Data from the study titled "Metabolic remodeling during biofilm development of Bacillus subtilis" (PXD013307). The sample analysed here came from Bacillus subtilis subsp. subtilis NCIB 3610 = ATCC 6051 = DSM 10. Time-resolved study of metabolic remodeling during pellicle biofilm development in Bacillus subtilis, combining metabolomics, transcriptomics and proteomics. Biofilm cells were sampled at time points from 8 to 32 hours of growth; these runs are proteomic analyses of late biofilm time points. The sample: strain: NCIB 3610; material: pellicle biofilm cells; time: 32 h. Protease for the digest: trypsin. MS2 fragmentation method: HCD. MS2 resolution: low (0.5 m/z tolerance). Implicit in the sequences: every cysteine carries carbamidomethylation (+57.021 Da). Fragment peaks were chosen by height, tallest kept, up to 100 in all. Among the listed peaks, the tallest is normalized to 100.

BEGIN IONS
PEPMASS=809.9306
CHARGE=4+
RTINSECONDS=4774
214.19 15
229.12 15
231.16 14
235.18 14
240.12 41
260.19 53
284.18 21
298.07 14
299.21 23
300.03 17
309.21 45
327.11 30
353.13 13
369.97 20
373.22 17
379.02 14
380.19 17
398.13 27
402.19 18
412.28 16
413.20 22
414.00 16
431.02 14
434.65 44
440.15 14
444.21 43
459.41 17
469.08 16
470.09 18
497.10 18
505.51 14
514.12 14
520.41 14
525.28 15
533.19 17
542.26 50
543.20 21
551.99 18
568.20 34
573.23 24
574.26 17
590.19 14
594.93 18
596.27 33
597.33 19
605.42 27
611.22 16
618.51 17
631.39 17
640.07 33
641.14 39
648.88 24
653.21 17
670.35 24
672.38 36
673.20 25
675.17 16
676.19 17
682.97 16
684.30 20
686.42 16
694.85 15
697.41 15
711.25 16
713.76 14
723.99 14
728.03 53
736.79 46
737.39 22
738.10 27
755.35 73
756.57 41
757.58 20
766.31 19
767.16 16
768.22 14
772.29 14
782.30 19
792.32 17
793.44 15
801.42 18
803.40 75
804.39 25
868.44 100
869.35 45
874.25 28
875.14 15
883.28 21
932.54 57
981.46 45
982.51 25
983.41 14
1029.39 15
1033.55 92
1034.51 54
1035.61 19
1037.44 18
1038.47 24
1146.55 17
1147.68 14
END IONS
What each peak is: y2 +LK at 260.19; y3 +I at 373.22; y4 +A at 444.21; y5 +E at 573.23; y6 +V at 672.38; y7 +M at 803.40; y8 +E at 932.54; y9 +T at 1033.55; y10 +L at 1146.55; b6 at 542.26; b8 +VN at 755.35; b9 +L at 868.44; b9++ at 434.65; b10 +L at 981.46; b11 +G at 1038.47; b13++ +NG at 605.42; b14++ +S at 648.88; b15++ +A at 684.30; b6 isotope at 543.20; y7 isotope at 804.39; b9 isotope at 869.35; b10 isotope at 982.51; y9 isotope at 1034.51; y10 isotope at 1147.68
Candidates, best first:
* KGGGEIVNLLGNGSAYYAPAASLTEMVEAILK, 0.99
Chemical formula: C144H234N36O46S
Error: +4.1 ppm
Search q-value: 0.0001
Precursor neutral mass: 3235.693 Da
Order not fixed by the main ion series: K1-I6, V7-N8, N12-G13, Y16-S22, L31-K32